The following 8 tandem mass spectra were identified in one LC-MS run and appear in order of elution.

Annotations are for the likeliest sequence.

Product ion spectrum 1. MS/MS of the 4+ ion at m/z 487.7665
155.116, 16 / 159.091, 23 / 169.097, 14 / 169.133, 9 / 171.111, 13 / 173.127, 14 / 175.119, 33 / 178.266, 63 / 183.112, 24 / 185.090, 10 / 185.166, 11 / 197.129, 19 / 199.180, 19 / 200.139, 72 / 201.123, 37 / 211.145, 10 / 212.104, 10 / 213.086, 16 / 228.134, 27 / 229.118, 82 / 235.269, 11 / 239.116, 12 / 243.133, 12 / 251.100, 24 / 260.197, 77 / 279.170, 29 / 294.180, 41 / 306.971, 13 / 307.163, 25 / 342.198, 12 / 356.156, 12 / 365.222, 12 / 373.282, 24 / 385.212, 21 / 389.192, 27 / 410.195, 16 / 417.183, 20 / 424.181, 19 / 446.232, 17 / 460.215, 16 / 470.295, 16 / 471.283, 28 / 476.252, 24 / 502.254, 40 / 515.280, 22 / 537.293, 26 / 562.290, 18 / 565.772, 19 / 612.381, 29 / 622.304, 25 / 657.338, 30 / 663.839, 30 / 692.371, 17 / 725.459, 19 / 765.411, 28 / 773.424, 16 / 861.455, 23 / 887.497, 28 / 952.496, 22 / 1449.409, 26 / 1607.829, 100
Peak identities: 1607.829 y14, 200.139 a2, 294.180 y2, 663.839 y11++, 887.497 y8-CH4SO, 228.134 b2, 476.252 y8++, 183.112 y3++, 365.222 y3
What it could be:
* NLLPALHTHPTM(ox)QLAFK | 90%
Error: -1.6 ppm
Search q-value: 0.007
Residues whose order the peaks leave open: N1-L2, P4-L6, H7-H9, P10-L14, F16-K17

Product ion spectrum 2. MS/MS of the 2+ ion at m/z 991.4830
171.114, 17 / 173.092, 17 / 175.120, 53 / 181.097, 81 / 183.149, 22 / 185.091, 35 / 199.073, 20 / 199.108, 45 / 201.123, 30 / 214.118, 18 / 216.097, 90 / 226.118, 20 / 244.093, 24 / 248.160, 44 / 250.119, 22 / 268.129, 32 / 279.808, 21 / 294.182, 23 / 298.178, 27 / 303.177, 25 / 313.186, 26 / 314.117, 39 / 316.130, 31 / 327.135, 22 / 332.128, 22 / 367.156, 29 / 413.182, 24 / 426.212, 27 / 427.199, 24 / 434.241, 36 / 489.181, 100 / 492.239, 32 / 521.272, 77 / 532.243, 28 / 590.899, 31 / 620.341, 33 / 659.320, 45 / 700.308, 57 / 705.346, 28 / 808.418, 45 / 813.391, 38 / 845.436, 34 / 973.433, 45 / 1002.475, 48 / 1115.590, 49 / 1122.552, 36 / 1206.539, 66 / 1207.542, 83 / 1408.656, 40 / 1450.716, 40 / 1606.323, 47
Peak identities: 181.097 b2-CH4SO, 521.272 y4, 248.160 y2, 1450.716 y13, 314.117 b3-H2O, 434.241 y3, 620.341 y5, 268.129 b3-CH4SO, 532.243 b5, 427.199 b4-H2O, 332.128 b3
What it could be:
* M(ox)PSLSPTMTEGTIVSWTK | 90%
Error: -1.1 ppm
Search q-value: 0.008
Residues whose order the peaks leave open: M1-S3, L4-S5, P6-I13, T17-K18

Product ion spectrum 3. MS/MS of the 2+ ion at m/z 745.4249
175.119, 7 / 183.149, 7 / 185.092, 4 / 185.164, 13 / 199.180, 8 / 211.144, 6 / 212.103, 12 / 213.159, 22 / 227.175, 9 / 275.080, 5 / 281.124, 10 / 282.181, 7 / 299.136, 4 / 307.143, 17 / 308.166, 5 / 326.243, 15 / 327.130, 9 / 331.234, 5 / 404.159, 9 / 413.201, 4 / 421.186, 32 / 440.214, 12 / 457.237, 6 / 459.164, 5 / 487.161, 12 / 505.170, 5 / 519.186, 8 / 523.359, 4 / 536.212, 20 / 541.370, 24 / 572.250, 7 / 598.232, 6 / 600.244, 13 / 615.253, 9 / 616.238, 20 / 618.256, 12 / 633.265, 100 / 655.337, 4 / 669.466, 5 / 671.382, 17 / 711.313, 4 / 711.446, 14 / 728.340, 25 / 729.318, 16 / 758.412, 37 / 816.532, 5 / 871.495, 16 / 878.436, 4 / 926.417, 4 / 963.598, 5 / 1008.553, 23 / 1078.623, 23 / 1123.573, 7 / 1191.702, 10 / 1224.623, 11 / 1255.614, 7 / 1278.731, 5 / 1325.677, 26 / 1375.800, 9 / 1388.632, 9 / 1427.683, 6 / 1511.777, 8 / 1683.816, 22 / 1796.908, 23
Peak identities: 541.370 y5, 1078.623 y9, 212.103 b2, 1191.702 y10, 281.124 b3-H2O, 1375.800 y12, 669.466 y6, 963.598 y8, 816.532 y7, 1278.731 y11, 331.234 y3, 299.136 b3
What it could be:
* NPSIDFFKPLALK | 90%
Error: +0.8 ppm
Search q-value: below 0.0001
Residues whose order the peaks leave open: P9-L10, A11-K13

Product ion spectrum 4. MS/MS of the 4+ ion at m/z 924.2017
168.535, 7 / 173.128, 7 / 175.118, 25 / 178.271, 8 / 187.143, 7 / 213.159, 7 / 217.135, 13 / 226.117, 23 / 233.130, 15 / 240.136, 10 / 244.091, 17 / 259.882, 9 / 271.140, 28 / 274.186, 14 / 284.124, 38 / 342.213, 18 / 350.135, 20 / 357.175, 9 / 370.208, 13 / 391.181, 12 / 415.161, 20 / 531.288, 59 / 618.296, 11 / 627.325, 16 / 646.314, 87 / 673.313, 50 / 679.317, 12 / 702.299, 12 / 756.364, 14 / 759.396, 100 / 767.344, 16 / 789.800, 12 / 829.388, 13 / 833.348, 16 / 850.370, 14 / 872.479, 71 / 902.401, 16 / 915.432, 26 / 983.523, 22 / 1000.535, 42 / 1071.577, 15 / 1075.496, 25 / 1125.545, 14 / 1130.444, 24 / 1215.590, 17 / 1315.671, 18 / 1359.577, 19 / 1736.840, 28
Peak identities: 759.396 y6, 646.314 y5, 872.479 y7, 531.288 y4, 1000.535 y8, 284.124 PGE internal, 271.140 b3, 175.118 y1, 1075.496 b10, 226.117 PQ internal, 983.523 y8-NH3, 350.135 SFD internal, 415.161 PGEM internal, 342.213 a4, 244.091 DQ internal, 833.348 b8-NH3, 1071.577 y9, 850.370 b8, 274.186 y2, 370.208 b4, 702.299 b7-NH3, 357.175 IDQ internal, 213.159 VL internal
What it could be:
* VGNVSFDMPQPGEMVLEKPYSESTAQLIDQEVR | 90%
Error: +2.0 ppm
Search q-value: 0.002
Residues whose order the peaks leave open: V1-N3, S5-M8, P9-Q10, P11-T24, Q30-E31

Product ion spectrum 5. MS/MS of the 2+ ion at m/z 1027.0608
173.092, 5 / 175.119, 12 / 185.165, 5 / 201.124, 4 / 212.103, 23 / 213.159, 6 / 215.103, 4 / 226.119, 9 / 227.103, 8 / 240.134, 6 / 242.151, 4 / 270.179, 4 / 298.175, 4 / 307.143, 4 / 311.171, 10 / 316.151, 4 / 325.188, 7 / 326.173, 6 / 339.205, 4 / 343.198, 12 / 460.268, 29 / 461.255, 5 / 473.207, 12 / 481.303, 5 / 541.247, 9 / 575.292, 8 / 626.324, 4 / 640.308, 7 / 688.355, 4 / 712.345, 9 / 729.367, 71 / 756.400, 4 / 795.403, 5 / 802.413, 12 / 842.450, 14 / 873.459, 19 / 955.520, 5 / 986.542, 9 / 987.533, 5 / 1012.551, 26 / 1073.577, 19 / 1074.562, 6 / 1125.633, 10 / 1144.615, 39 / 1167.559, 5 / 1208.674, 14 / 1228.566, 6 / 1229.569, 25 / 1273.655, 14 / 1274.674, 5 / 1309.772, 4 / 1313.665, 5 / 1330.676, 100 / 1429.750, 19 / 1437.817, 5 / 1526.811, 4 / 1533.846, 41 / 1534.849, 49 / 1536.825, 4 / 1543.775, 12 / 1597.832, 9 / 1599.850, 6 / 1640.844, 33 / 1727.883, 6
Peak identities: 729.367 y8, 1534.849 y16-CH4SO isotope, 1533.846 y16-CH4SO, 1012.551 y11, 212.103 PGG internal, 842.450 y9, 1208.674 y13-CH4SO, 175.119 y1, 343.198 b4, 473.207 PEVM(ox) internal, 1125.633 y12, 712.345 y8-NH3, 1597.832 y16, 575.292 y6, 325.188 b4-H2O, 326.173 PEV internal, 173.092 b2, 242.151 ALG internal
What it could be:
* TALGLPEVM(ox)LGLLPGGGGTQR | 99%
Error: +1.6 ppm
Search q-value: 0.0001
Residues whose order the peaks leave open: T1-A2, L3-G4, P6-M9, G11-L12, P14-G15, G16-Q20

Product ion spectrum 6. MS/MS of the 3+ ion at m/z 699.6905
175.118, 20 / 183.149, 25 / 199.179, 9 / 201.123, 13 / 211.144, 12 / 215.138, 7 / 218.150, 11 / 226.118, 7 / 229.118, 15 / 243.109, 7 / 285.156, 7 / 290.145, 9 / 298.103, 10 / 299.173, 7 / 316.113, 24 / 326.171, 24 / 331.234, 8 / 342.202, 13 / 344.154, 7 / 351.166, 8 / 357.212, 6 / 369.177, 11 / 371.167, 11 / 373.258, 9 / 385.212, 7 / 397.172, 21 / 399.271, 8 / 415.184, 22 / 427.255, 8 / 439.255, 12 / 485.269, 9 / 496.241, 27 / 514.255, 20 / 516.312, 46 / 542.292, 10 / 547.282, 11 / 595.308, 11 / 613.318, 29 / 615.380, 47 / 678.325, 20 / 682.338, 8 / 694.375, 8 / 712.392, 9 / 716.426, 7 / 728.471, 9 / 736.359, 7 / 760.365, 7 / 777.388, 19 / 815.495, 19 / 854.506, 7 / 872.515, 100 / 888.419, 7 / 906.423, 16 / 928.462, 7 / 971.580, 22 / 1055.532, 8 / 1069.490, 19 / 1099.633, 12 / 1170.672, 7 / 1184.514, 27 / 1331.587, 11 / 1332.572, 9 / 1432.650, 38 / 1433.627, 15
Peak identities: 1432.650 y11, 1184.514 y9, 183.149 a2, 326.171 PID internal, 678.325 y5, 175.118 y1, 777.388 y6, 1069.490 y8, 906.423 y7, 342.202 IDL internal, 439.255 b4, 211.144 b2, 1331.587 y10, 547.282 y4, 290.145 y2, 888.419 y7-H2O, 760.365 y6-NH3
What it could be:
* IPIDLLTFDYEVMKEDR | 99%
Error: -0.2 ppm
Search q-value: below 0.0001
Residues whose order the peaks leave open: I1-P2, I3-D4, K14-E15
Probable second peptide in the scan: EGEVVVVSGAAGAVGSLVGQIAK, charge 3, m/z 699.72; its peaks: 218.150 y2, 316.113 b3, 331.234 y3, 415.184 b4, 516.312 y5, 613.318 b6, 615.380 y6, 815.495 y8, 872.515 y9, 971.580 y10, 1055.532 b12

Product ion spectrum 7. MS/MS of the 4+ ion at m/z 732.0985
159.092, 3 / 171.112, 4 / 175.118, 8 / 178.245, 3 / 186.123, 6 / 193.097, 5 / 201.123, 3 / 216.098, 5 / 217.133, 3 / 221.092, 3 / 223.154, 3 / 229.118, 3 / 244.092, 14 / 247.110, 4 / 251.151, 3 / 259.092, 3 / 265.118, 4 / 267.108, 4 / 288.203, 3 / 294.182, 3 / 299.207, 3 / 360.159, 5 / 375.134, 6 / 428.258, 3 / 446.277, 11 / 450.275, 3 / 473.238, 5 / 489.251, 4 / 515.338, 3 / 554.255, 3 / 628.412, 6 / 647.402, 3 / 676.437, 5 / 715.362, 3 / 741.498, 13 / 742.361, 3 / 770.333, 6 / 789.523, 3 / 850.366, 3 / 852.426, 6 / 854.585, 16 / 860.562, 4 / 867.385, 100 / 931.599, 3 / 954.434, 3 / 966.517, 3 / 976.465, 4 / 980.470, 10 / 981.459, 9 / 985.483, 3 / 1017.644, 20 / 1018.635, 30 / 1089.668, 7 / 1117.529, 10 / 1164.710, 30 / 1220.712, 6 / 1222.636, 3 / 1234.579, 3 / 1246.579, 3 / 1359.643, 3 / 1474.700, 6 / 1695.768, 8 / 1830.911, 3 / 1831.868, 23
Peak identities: 867.385 y7, 1831.868 y15, 1117.529 y9, 980.470 y8, 175.118 y1, 770.333 y6, 1474.700 y12, 473.238 PFLD internal, 976.465 y16-NH3++, 171.112 b2, 554.255 y4, 850.366 y7-NH3, 715.362 PFLDLE internal, 1359.643 y11, 1246.579 y10
What it could be:
* IGYEEFFAHPFLDLEHLPSEESYR | 90%
Error: -0.3 ppm
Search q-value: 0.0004
Residues whose order the peaks leave open: I1-G2, Y3-H9, P10-L12, S19-E20, E21-Y23

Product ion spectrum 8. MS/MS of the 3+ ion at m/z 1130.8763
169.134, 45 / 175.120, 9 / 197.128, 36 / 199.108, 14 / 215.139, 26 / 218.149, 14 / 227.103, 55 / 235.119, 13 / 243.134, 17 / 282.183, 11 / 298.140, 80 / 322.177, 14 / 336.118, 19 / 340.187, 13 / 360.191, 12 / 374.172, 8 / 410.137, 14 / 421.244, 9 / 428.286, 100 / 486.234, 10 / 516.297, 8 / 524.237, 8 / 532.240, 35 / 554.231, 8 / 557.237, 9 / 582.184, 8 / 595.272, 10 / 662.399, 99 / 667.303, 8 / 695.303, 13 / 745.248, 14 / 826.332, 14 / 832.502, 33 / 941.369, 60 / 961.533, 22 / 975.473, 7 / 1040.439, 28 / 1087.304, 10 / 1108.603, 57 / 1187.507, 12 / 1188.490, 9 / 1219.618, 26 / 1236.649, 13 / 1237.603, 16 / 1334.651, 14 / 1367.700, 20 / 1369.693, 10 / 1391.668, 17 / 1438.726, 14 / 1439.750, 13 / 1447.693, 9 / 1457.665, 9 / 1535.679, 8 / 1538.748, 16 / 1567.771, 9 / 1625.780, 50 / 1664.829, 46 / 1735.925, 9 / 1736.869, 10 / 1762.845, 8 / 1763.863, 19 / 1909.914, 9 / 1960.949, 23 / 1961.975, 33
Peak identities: 428.286 y4, 662.399 y6, 298.140 PEA internal, 1108.603 y10, 1664.829 y15, 532.240 PVYGD internal, 832.502 y8, 1961.975 y18, 215.139 a2, 1219.618 y11-NH3, 961.533 y9, 1367.700 y12, 336.118 YGD internal, 243.134 b2, 218.149 y2, 322.177 b3-H2O, 1438.726 y13, 410.137 DYM internal, 695.303 PVYGDY internal, 340.187 b3, 1236.649 y11, 360.191 PVY internal, 595.272 PEAPEA internal, 557.237 PEAMQ internal, 421.244 b4-H2O, 1567.771 y14, 374.172 FPE internal
What it could be:
* ELPVYGDYMDVFPEAPEAMQFEGLPHPLAK | 90%
Error: +2.4 ppm
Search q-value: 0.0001
Residues whose order the peaks leave open: E1-L2, V4-F12, P13-A15, G23-L24, P25-H26, P27-L28, A29-K30

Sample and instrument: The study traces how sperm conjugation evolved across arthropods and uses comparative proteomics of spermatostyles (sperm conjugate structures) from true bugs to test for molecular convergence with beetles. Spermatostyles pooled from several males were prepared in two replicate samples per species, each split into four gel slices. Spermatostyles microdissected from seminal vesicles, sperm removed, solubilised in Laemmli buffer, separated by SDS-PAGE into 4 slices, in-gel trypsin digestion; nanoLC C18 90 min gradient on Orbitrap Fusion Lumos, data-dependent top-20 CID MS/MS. Recorded for this sample: organism: Cuerna striata; material: spermatostyles (pooled from several males); extract: SDS-PAGE gel slice, in-gel tryptic digest; fraction: gel slice 2. The protease here was trypsin. The instrument used was Orbitrap Fusion Lumos.